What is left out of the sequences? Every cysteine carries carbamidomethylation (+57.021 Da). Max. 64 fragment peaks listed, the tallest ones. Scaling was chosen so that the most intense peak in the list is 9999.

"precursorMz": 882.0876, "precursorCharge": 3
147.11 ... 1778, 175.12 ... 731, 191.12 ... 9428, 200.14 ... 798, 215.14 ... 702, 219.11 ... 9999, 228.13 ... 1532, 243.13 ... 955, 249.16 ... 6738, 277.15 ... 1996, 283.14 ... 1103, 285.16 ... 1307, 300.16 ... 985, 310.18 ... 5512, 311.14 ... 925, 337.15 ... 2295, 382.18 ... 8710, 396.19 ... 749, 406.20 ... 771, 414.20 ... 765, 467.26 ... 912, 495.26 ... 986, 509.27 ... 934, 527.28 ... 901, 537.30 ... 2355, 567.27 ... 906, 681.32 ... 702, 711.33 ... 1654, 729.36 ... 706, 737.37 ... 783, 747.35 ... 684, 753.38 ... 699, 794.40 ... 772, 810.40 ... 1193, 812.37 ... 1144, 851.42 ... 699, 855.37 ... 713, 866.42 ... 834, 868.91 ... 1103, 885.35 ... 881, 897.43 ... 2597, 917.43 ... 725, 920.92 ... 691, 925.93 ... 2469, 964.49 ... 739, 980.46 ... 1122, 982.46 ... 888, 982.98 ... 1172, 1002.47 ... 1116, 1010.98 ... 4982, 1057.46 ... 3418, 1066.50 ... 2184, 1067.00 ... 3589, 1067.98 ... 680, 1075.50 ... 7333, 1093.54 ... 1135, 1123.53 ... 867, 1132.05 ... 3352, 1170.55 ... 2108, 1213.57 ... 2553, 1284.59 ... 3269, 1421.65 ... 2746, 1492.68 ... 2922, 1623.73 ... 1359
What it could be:
1. AFYIEGLNLMAHNLCSGTDNIYK (0.99)
Mods: only the fixed ones | Matched intensity: 86% | Backbone bonds with an ion: 19 of 22 | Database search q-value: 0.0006 | Observed mass: 2643.241 Da
Matched peaks:
147.11 → y1+
191.12 → a2+
200.14 → internal-LN-CO
215.14 → internal-IE-CO
219.11 → b2+
228.13 → internal-LN
243.13 → internal-IE
249.16 → internal-YI-CO
277.15 → internal-YI
283.14 → internal-FY-CO
285.16 → internal-GLN
300.16 → internal-IEG
310.18 → y2+
311.14 → internal-FY
382.18 → b3+
406.20 → internal-YIE
414.20 → internal-EGLN
467.26 → a4+
495.26 → b4+
537.30 → y4+
681.32 → b6+
711.33 → y12++
729.36 → b13-NH3++
753.38 → y6+
794.40 → b7+
810.40 → y7+
812.37 → y14++
868.91 → y15++
897.43 → y8+
925.93 → y16++
1002.47 → y18-NH3++
1010.98 → y18++
1057.46 → y9+
1066.50 → y19-H2O++
1067.00 → y19-NH3++
1075.50 → y19++
1123.53 → y20-NH3++
1132.05 → y20++
1170.55 → y10+
1213.57 → y21++
1284.59 → y11+
1421.65 → y12+
1492.68 → y13+
1623.73 → y14+

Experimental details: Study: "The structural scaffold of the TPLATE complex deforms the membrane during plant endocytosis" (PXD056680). The sample was obtained from Arabidopsis thaliana. Purified TPLATE complex crosslinked with DSSO in solution, reduced, alkylated, Trypsin/LysC digested; nanoLC on 50 cm μPAC C18 column, Orbitrap Fusion Lumos data-dependent acquisition with stepped HCD. The proteins had been digested by trypsin.